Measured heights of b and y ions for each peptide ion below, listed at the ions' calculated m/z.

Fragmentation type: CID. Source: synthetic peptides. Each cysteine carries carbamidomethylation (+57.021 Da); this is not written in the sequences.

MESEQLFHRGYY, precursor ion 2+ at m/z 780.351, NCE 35
Mz 261.090 Int 7 = b2
Mz 345.145 Int 7 = y2
Mz 348.122 Int 4 = b3
Mz 477.165 Int 4 = b4
Mz 478.243 Int 2 = y7^2+
Mz 542.272 Int 6 = y8^2+
Mz 558.267 Int 48 = y4
Mz 579.772 Int 27 = b9^2+
Mz 605.224 Int 6 = b5
Mz 606.793 Int 8 = y9^2+
Mz 608.282 Int 33 = b10^2+
Mz 650.309 Int 73 = y10^2+
Mz 689.814 Int 100 = b11^2+
Mz 695.326 Int 70 = y5
Mz 714.831 Int 13 = y11^2+
Mz 718.308 Int 8 = b6
Mz 842.394 Int 75 = y6
Mz 865.376 Int 6 = b7
Mz 955.478 Int 37 = y7
Mz 1002.435 Int 21 = b8
Mz 1083.537 Int 19 = y8
Mz 1158.536 Int 9 = b9
Mz 1212.580 Int 5 = y9
Mz 1215.557 Int 3 = b10
Mz 1299.612 Int 9 = y10
Mz 1428.654 Int 1 = y11

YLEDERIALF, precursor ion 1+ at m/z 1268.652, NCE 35
Mz 521.224 Int 1 = b4
Mz 619.393 Int 18 = y5
Mz 748.435 Int 100 = y6
Mz 806.368 Int 12 = b6
Mz 863.462 Int 14 = y7
Mz 919.452 Int 3 = b7
Mz 990.489 Int 8 = b8
Mz 992.505 Int 2 = y8
Mz 1103.573 Int 26 = b9
Mz 1105.589 Int 2 = y9

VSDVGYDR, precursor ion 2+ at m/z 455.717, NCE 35
Mz 175.119 Int 5 = y1
Mz 187.108 Int 23 = b2
Mz 290.146 Int 5 = y2
Mz 302.135 Int 23 = b3
Mz 362.667 Int 9 = y6^2+
Mz 401.203 Int 42 = b4
Mz 406.183 Int 5 = y7^2+
Mz 510.231 Int 100 = y4
Mz 609.299 Int 22 = y5
Mz 621.288 Int 3 = b6
Mz 724.326 Int 88 = y6
Mz 736.315 Int 3 = b7
Mz 811.358 Int 19 = y7

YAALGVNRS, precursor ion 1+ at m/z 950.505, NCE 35
Mz 306.145 Int 2 = b3
Mz 376.194 Int 1 = y3
Mz 419.229 Int 2 = b4
Mz 475.262 Int 1 = y4
Mz 476.250 Int 6 = b5
Mz 532.284 Int 6 = y5
Mz 575.319 Int 10 = b6
Mz 645.368 Int 7 = y6
Mz 689.362 Int 4 = b7
Mz 716.405 Int 12 = y7
Mz 787.442 Int 3 = y8
Mz 845.463 Int 100 = b8

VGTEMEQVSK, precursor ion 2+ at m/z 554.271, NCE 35
Mz 234.145 Int 23 = y2
Mz 258.145 Int 8 = b3
Mz 333.213 Int 15 = y3
Mz 387.187 Int 15 = b4
Mz 461.272 Int 31 = y4
Mz 476.226 Int 69 = y8^2+
Mz 504.737 Int 8 = y9^2+
Mz 518.228 Int 15 = b5
Mz 590.314 Int 62 = y5
Mz 647.271 Int 8 = b6
Mz 721.355 Int 100 = y6
Mz 775.329 Int 15 = b7
Mz 850.398 Int 46 = y7
Mz 874.398 Int 31 = b8
Mz 951.445 Int 31 = y8
Mz 961.430 Int 15 = b9
Mz 1008.467 Int 31 = y9

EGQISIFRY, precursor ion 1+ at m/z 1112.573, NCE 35
Mz 428.214 Int 3 = b4
Mz 485.251 Int 3 = y3
Mz 515.246 Int 3 = b5
Mz 598.335 Int 3 = y4
Mz 628.330 Int 3 = b6
Mz 685.367 Int 5 = y5
Mz 798.451 Int 4 = y6
Mz 926.509 Int 3 = y7
Mz 931.500 Int 52 = b8
Mz 983.531 Int 100 = y8

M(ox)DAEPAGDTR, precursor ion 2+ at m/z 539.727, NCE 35
Mz 175.119 Int 1 = y1
Mz 263.070 Int 15 = b2
Mz 276.167 Int 17 = y2
Mz 334.107 Int 15 = b3
Mz 373.177 Int 1 = y7^2+
Mz 391.194 Int 3 = y3
Mz 408.696 Int 1 = y8^2+
Mz 448.215 Int 5 = y4
Mz 463.149 Int 64 = b4
Mz 466.209 Int 3 = y9^2+
Mz 519.252 Int 10 = y5
Mz 560.202 Int 2 = b5
Mz 616.305 Int 100 = y6
Mz 631.239 Int 4 = b6
Mz 688.261 Int 2 = b7
Mz 745.348 Int 24 = y7
Mz 803.288 Int 12 = b8
Mz 816.385 Int 11 = y8
Mz 931.412 Int 3 = y9

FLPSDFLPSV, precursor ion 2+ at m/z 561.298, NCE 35
Mz 205.118 Int 4 = y2
Mz 261.160 Int 11 = b2
Mz 302.171 Int 85 = y3
Mz 415.255 Int 78 = y4
Mz 445.245 Int 5 = b4
Mz 677.350 Int 2 = y6
Mz 707.340 Int 84 = b6
Mz 820.424 Int 100 = b7
Mz 861.435 Int 23 = y8
Mz 917.477 Int 2 = b8
Mz 1004.509 Int 6 = b9

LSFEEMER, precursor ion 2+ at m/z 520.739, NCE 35
Mz 175.119 Int 4 = y1
Mz 201.123 Int 22 = b2
Mz 304.162 Int 9 = y2
Mz 347.147 Int 2 = y5^2+
Mz 348.192 Int 2 = b3
Mz 420.681 Int 67 = y6^2+
Mz 435.202 Int 18 = y3
Mz 464.197 Int 7 = y7^2+
Mz 477.234 Int 11 = b4
Mz 564.245 Int 39 = y4
Mz 606.277 Int 5 = b5
Mz 693.287 Int 41 = y5
Mz 737.317 Int 3 = b6
Mz 840.356 Int 100 = y6
Mz 866.360 Int 4 = b7
Mz 927.388 Int 25 = y7

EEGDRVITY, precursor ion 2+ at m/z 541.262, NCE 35
Mz 182.081 Int 24 = y1
Mz 259.092 Int 2 = b2
Mz 283.129 Int 100 = y2
Mz 396.213 Int 6 = y3
Mz 450.725 Int 12 = b8^2+
Mz 495.281 Int 2 = y4
Mz 587.242 Int 1 = b5
Mz 651.382 Int 2 = y5
Mz 686.310 Int 5 = b6
Mz 799.394 Int 42 = b7
Mz 823.431 Int 10 = y7
Mz 900.442 Int 12 = b8

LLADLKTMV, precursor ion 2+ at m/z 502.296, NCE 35
Mz 227.175 Int 35 = b2
Mz 249.127 Int 2 = y2
Mz 298.213 Int 7 = b3
Mz 350.174 Int 2 = y3
Mz 389.212 Int 2 = y7^2+
Mz 413.239 Int 8 = b4
Mz 443.757 Int 8 = b8^2+
Mz 445.754 Int 4 = y8^2+
Mz 478.269 Int 10 = y4
Mz 526.324 Int 6 = b5
Mz 591.353 Int 10 = y5
Mz 654.419 Int 2 = b6
Mz 706.380 Int 15 = y6
Mz 755.466 Int 5 = b7
Mz 777.417 Int 100 = y7
Mz 886.507 Int 17 = b8
Mz 890.502 Int 3 = y8

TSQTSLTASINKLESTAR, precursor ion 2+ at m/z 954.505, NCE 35
Mz 317.146 Int 5 = b3
Mz 347.204 Int 3 = y3
Mz 418.193 Int 10 = b4
Mz 434.236 Int 29 = y4
Mz 505.225 Int 3 = b5
Mz 516.296 Int 2 = y9^2+
Mz 559.812 Int 3 = y10^2+
Mz 563.278 Int 19 = y5
Mz 618.309 Int 15 = b6
Mz 645.854 Int 16 = y12^2+
Mz 673.370 Int 5 = b13^2+
Mz 676.362 Int 50 = y6
Mz 702.396 Int 11 = y13^2+
Mz 719.357 Int 15 = b7
Mz 737.891 Int 35 = b14^2+
Mz 745.912 Int 34 = y14^2+
Mz 781.407 Int 6 = b15^2+
Mz 790.394 Int 11 = b8
Mz 796.436 Int 16 = y15^2+
Mz 804.457 Int 27 = y7
Mz 860.465 Int 34 = y16^2+
Mz 867.449 Int 10 = b17^2+
Mz 877.426 Int 8 = b9
Mz 903.981 Int 15 = y17^2+
Mz 918.500 Int 74 = y8
Mz 990.510 Int 3 = b10
Mz 1031.584 Int 37 = y9
Mz 1104.553 Int 3 = b11
Mz 1118.616 Int 100 = y10
Mz 1189.654 Int 76 = y11
Mz 1232.648 Int 3 = b12
Mz 1290.701 Int 97 = y12
Mz 1345.732 Int 10 = b13
Mz 1403.785 Int 31 = y13
Mz 1474.775 Int 16 = b14
Mz 1490.817 Int 16 = y14
Mz 1591.865 Int 10 = y15
Mz 1733.892 Int 3 = b17

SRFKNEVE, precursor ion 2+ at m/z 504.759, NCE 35
Mz 148.060 Int 3 = y1
Mz 244.140 Int 14 = b2
Mz 247.129 Int 10 = y2
Mz 260.156 Int 2 = b4^2+
Mz 317.177 Int 9 = b5^2+
Mz 381.698 Int 9 = b6^2+
Mz 383.193 Int 1 = y6^2+
Mz 391.209 Int 8 = b3
Mz 431.233 Int 100 = b7^2+
Mz 461.243 Int 3 = y7^2+
Mz 490.214 Int 8 = y4
Mz 519.304 Int 19 = b4
Mz 618.309 Int 7 = y5
Mz 633.347 Int 11 = b5
Mz 762.389 Int 19 = b6
Mz 765.378 Int 2 = y6
Mz 861.458 Int 10 = b7